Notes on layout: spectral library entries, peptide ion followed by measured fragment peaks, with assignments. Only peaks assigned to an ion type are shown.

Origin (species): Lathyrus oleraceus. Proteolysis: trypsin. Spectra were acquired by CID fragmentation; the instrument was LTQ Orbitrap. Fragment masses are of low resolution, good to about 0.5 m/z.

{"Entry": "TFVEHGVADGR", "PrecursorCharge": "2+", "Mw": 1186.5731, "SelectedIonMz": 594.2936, "mz_values": [956.39, 574.20, 585.55, 470.41, 232.11, 711.37, 957.43, 840.44, 356.27, 939.48, 221.10, 614.26, 712.39, 770.43, 249.03, 418.32, 940.48, 517.28, 348.18, 771.41, 938.55, 671.40], "intensity_values": [100, 97, 82, 60, 59, 56, 54, 38, 26, 21, 21, 20, 19, 17, 16, 15, 12, 11, 10, 8, 8, 8], "ion": ["b9", "y6", "precursor-H2O++", "y9++", "y2", "y7", "b9 M+1", "y8", "y7++", "y9", "a2", "b5", "y7 M+1", "b7", "b2", "y4", "y9 M+1", "y5", "b3", "b7 M+1", "b9-H2O", "b6"]}
Posterior probability: 0.99